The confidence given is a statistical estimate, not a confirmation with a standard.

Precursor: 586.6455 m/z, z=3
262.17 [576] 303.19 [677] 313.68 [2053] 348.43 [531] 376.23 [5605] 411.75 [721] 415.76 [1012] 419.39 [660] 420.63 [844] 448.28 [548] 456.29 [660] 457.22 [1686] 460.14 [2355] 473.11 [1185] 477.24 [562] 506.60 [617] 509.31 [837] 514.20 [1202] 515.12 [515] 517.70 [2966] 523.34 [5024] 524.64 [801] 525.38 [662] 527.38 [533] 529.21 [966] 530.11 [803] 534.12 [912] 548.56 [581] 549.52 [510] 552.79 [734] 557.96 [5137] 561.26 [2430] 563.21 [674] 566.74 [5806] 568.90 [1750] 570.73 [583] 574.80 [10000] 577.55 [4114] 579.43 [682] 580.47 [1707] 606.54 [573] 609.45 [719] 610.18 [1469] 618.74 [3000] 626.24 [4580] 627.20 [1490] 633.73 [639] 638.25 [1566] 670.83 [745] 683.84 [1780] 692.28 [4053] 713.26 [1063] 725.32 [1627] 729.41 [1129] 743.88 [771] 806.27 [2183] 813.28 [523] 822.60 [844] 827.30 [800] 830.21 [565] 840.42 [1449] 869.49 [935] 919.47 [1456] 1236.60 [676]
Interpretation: [TMT6plex]-WSLLTTNSPPC[Carbamidomethyl]PR
ID confidence: 0.90
Modified residues: a TMT 6/10/11-plex tag on the N-terminus and carbamidomethylation on C11
Formula: C75[13C]4H125N20[15N]O22S
Protein: RNA polymerase II-associated protein 3 (PAPYR_7900, A0ABQ8UDA9)
Protein positions: 649-661
Residues whose order the peaks leave open: W1-L4, P10-C11, P12-R13
Fragment annotation:
262.17 [576] [?] 303.19 [677] [?] 313.68 [2053] [y5++] 348.43 [531] [?] 376.23 [5605] [?] 411.75 [721] [?] 415.76 [1012] [b5++] 419.39 [660] [?] 420.63 [844] [?] 448.28 [548] [?] 456.29 [660] [?] 457.22 [1686] [b6-H2O++] 460.14 [2355] [?] 473.11 [1185] [?] 477.24 [562] [?] 506.60 [617] [?] 509.31 [837] [?] 514.20 [1202] [b7-H2O++] 515.12 [515] [?] 517.70 [2966] [?] 523.34 [5024] [b7++] 524.64 [801] [?] 525.38 [662] [?] 527.38 [533] [?] 529.21 [966] [y4+] 530.11 [803] [?] 534.12 [912] [?] 548.56 [581] [?] 549.52 [510] [?] 552.79 [734] [?] 557.96 [5137] [b8-H2O++] 561.26 [2430] [?] 563.21 [674] [?] 566.74 [5806] [b8++] 568.90 [1750] [?] 570.73 [583] [?] 574.80 [10000] [?] 577.55 [4114] [?] 579.43 [682] [?] 580.47 [1707] [?] 606.54 [573] [b9-H2O++] 609.45 [719] [?] 610.18 [1469] [?] 618.74 [3000] [?] 626.24 [4580] [y5+] 627.20 [1490] [y5+ isotope] 633.73 [639] [?] 638.25 [1566] [?] 670.83 [745] [?] 683.84 [1780] [?] 692.28 [4053] [?] 713.26 [1063] [y6+] 725.32 [1627] [?] 729.41 [1129] [b4+] 743.88 [771] [b11++] 806.27 [2183] [?] 813.28 [523] [?] 822.60 [844] [?] 827.30 [800] [y7+] 830.21 [565] [?] 840.42 [1449] [?] 869.49 [935] [?] 919.47 [1456] [?] 1236.60 [676] [?]

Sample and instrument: The origin of the sample is Paratrimastix pyriformis. Enzymatic digestion was performed using trypsin. The fragmentation method was CID, and the measurements were made on Orbitrap Fusion. The fragment scans are low resolution (about ±0.5 m/z).